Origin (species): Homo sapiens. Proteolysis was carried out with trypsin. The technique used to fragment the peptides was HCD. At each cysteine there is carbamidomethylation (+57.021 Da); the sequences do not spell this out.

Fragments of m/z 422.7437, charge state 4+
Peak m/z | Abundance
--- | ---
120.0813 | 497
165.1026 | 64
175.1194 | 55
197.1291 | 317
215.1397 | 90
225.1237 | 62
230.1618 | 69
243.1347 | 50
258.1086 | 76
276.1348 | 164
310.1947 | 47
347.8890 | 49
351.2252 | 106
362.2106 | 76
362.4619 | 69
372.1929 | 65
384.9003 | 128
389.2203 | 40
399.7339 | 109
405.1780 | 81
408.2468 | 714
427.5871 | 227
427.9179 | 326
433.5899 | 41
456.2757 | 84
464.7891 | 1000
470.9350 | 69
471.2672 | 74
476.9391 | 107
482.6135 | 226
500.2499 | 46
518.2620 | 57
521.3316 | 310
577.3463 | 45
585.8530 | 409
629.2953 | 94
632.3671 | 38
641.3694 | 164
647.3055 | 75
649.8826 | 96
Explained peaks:
m/z 120.0813: immonium F
m/z 175.1194: y1
m/z 215.1397: a2
m/z 225.1237: b2-H2O
m/z 230.1618: y3++
m/z 243.1347: b2
m/z 258.1086: int QE
m/z 276.1348: int FQ
m/z 310.1947: y7+++
m/z 347.8890: y8+++
m/z 351.2252: y5++
m/z 362.2106: a3
m/z 372.1929: b3-H2O
m/z 389.2203: int LFQ
m/z 399.7339: y6-NH3++
m/z 405.1780: int FQE
m/z 408.2468: y6++
m/z 433.5899: y10+++
m/z 456.2757: y7-NH3++
m/z 464.7891: y7++
m/z 482.6135: y11+++
m/z 500.2499: b4-H2O
m/z 518.2620: b4
m/z 521.3316: y8++
m/z 585.8530: y9++
m/z 629.2953: b5-H2O
m/z 641.3694: y10-NH3++
m/z 647.3055: b5
m/z 649.8826: y10++
Top candidate: ELFQELLNLEKRR
Est. probability: 99%
Lower-ranked matches: none found
Elemental formula: C75H126N22O22 | Precursor mass error: +2.4 ppm | Cleavages seen: 9 of 12 | Protein: GTP-binding protein Di-Ras2 (DIRAS2, Q96HU8) | Position in protein: 160-172 | Observed mass: 1686.946 Da